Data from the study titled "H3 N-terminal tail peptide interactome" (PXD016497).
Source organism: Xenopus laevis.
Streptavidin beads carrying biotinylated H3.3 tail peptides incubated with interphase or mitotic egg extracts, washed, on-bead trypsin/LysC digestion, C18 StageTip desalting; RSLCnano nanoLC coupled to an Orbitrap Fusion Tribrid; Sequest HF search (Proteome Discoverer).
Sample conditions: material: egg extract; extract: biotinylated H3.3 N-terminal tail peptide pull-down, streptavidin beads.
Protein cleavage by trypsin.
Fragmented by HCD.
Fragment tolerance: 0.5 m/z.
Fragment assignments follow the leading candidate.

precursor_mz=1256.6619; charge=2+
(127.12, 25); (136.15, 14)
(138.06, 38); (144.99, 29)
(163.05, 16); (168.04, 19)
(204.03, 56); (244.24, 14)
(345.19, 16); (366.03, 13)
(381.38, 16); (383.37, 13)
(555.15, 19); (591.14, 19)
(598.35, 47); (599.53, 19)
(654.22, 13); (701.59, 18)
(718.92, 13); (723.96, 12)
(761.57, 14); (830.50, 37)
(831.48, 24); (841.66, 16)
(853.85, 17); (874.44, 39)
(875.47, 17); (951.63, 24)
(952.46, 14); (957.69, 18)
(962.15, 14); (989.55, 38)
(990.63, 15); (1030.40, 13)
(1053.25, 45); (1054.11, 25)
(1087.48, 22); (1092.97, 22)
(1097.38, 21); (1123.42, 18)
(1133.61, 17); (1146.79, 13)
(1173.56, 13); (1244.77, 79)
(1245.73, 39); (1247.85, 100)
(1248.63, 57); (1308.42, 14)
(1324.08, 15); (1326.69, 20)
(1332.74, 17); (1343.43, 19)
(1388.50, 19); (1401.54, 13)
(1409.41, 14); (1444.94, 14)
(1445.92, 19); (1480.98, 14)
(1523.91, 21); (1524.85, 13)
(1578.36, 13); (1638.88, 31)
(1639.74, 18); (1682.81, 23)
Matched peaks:
830.50 y(7)
831.48 y(7) isotope
874.44 b(7)
875.47 b(7) isotope
989.55 b(8)
990.63 b(8) isotope
1247.85 precursor-H2O++
1523.91 y(13)
1524.85 y(13) isotope
1638.88 y(14)
1639.74 y(14) isotope
1682.81 b(14)
First choice: YRPQTLDDLISHQDILSTIQR - 60%
Neutral mass: 2511.309 Da